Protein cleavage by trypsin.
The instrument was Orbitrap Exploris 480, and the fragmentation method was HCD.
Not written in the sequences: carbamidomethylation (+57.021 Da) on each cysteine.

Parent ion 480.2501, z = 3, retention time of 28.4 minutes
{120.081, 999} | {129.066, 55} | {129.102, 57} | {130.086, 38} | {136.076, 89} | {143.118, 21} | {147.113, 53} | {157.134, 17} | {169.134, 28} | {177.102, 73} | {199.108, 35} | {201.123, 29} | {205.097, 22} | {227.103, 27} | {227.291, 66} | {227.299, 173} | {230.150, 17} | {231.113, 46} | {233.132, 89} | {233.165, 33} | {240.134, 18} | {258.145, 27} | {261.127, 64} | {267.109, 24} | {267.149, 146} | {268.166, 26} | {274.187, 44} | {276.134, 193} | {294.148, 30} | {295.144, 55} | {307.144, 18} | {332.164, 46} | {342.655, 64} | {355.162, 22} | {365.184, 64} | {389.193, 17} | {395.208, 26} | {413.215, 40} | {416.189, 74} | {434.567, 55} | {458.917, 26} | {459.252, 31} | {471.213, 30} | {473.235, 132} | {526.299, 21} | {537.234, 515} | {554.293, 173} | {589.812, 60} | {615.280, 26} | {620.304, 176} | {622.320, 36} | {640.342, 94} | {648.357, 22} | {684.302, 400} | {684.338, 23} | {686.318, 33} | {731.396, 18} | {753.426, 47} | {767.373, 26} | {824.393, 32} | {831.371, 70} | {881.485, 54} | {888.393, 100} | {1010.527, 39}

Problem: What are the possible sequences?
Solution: M[Oxidation]LAPEGALNIHEK (0.99)

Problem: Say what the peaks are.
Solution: 129.102 = y1-H2O | 130.086 = y1-NH3 | 147.113 = y1 | 233.132 = a2 | 258.145 = y2-H2O | 261.127 = b2 | 268.166 = b3-CH4SO | 332.164 = b3 | 395.208 = y3-H2O | 413.215 = y3 | 458.917 = prec-CH4SO+++ | 459.252 = prec-CH4SO+++ isotope | 526.299 = y4 | 554.293 = y10++ | 589.812 = y11++ | 615.280 = b6 | 622.320 = b7-CH4SO | 640.342 = y5 | 686.318 = b7 | 753.426 = y6 | 881.485 = y8 | 1010.527 = y9
Probably mixed in: AGFFGDAM[Oxidation]K, 2+, precursor 480.22. Ions: 129.066 = b2 | 276.134 = b3 | 294.148 = y2 | 365.184 = y3 | 537.234 = y5 | 684.302 = y6 | 831.371 = y7 | 888.393 = y8